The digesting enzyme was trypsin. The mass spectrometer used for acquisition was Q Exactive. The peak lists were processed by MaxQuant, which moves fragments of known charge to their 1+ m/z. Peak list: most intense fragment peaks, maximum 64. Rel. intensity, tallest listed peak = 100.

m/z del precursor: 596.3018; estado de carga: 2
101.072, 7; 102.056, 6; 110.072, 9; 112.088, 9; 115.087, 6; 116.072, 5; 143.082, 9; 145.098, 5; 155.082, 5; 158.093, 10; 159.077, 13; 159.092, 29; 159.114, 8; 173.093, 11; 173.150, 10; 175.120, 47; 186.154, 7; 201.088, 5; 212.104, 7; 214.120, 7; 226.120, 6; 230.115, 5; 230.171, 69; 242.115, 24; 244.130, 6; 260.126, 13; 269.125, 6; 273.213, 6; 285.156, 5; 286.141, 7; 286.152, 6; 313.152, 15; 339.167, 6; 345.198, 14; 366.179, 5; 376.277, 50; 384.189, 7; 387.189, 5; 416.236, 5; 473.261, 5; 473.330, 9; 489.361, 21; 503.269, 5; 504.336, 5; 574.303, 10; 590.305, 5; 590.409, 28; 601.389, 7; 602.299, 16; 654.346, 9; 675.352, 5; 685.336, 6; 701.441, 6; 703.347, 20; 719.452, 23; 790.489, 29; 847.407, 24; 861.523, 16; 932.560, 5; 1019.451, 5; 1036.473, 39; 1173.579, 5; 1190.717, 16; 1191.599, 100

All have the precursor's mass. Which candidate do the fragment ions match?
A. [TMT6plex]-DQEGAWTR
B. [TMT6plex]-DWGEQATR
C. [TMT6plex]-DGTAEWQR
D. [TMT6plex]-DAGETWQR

[TMT6plex]-DAGETWQR, labeled D. Looking at matched b and y ions, we get 6 for A, 3 for B, 6 for C and 8 for D.

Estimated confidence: 99%
Ion assignments:
  175.120 y1
  590.305 y4
  847.407 y7
  345.198 b1
  416.236 b2
  473.261 b3
  602.299 b4
  703.347 b5
  158.093 y1-NH3
  286.152 y2-NH3
  685.336 b5-H2O
  574.303 a4
  675.352 a5
  1191.599 parent
  101.072 immonium Q
  102.056 immonium E
  112.088 immonium R-NH3
  159.092 immonium W
  230.171 tag ion